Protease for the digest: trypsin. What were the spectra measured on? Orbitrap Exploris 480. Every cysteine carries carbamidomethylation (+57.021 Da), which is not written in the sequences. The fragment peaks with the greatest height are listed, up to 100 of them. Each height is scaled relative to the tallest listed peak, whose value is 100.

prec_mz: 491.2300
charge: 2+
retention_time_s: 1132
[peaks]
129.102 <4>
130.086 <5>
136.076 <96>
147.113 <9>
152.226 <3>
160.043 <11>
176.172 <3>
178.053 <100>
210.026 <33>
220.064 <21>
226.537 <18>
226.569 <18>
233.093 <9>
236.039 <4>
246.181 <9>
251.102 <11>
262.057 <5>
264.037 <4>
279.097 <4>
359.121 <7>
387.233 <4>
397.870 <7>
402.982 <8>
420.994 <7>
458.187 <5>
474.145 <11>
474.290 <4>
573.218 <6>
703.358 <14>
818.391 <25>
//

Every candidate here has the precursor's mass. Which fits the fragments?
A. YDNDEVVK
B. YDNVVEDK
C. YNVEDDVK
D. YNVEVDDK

Option A, YDNDEVVK.

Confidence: 0.99
Peak assignments:
136.076 imm(Y)
818.391 y7
703.358 y6
251.102 a2
474.145 internal DNDE
147.113 y1
246.181 y2
359.121 internal NDE
458.187 internal NDEV
130.086 y1-NH3
129.102 y1-H2O
279.097 b2
474.290 y4